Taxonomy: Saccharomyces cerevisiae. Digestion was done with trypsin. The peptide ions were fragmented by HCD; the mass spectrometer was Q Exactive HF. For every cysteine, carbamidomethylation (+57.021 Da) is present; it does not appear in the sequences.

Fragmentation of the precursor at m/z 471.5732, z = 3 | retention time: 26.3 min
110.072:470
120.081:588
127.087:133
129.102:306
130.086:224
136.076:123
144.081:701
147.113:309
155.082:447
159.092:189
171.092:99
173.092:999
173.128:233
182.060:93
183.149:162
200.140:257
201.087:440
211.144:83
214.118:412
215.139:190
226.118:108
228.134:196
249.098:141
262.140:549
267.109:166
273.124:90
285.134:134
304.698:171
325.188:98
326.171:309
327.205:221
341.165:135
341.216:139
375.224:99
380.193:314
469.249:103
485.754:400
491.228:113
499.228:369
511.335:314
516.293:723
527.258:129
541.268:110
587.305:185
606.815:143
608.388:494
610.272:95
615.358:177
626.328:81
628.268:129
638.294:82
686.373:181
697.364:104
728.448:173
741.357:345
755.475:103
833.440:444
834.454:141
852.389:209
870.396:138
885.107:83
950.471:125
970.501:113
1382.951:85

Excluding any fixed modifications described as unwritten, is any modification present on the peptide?
No modification to report.

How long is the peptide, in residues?
12 amino acid residues.

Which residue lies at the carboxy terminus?
K = lysine.

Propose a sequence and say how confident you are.
AEIEHFVDPLDK
ID confidence: 99%

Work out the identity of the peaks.
110.072 (immonium H), 120.081 (immonium F), 129.102 (y1-H2O), 130.086 (y1-NH3), 147.113 (y1), 173.092 (a2), 201.087 (b2), 262.140 (y2), 326.171 (int(DPL)), 375.224 (y3), 380.193 (int(IEH)), 485.754 (y8++), 499.228 (int(HFVD)), 527.258 (int(IEHF)), 541.268 (y9-H2O++), 587.305 (y5), 606.815 (y10++), 686.373 (y6), 833.440 (y7), 970.501 (y8)

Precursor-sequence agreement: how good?
The computed m/z is 471.5734; the error is therefore -0.4 ppm.

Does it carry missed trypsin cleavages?
No site was missed.